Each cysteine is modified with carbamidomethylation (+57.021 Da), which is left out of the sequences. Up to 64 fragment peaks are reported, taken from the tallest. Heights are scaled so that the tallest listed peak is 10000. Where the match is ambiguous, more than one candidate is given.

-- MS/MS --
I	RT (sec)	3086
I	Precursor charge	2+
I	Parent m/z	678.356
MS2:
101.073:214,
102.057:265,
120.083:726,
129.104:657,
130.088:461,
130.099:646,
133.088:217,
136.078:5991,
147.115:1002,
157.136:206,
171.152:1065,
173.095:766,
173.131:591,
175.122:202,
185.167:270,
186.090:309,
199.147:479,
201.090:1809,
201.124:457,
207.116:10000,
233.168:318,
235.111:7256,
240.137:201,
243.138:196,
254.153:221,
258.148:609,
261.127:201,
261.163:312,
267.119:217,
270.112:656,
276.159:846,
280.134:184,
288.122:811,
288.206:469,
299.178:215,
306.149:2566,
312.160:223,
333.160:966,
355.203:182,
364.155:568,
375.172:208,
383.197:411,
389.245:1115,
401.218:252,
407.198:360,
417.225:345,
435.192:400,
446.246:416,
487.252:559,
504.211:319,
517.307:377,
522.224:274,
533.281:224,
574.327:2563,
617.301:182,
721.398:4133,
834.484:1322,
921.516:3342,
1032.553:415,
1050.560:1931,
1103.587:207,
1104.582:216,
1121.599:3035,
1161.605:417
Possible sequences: {"AYAESIFGQIEK": "almost certain"}
PTMs: none
Formula: C62H94N14O20
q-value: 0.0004
Measured neutral mass: 1354.697 Da
Order not fixed by the main ion series: A1-Y2
Peak annotations:
147.12 y1
276.16 y2
389.25 y3
517.31 y4
574.33 y5
721.40 y6
834.48 y7
921.52 y8
1050.56 y9
1121.60 y10
235.11 b2
306.15 b3
435.19 b4
522.22 b5
129.10 y1-18
130.09 y1-17
258.15 y2-18
1032.55 y9-18
1103.59 y10-18
1104.58 y10-17
504.21 b5-18
617.30 b6-18
207.12 a2
407.20 a4
173.10 int AE-28
173.13 int SI-28
186.09 int GQ
201.09 int AE
201.12 int SI
233.17 int IF-28
243.14 int IE
261.16 int IF
270.11 int AES-18
288.12 int AES
299.18 int GQI
333.16 int FGQ
364.16 int YAE
446.25 int IFGQ
101.07 immonium Q
102.06 immonium E
120.08 immonium F
136.08 immonium Y

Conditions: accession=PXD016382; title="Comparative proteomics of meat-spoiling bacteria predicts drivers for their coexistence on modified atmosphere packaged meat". The sample was digested using trypsin. For these measurements the instrument was Q Exactive HF-X and fragmentation was done by HCD.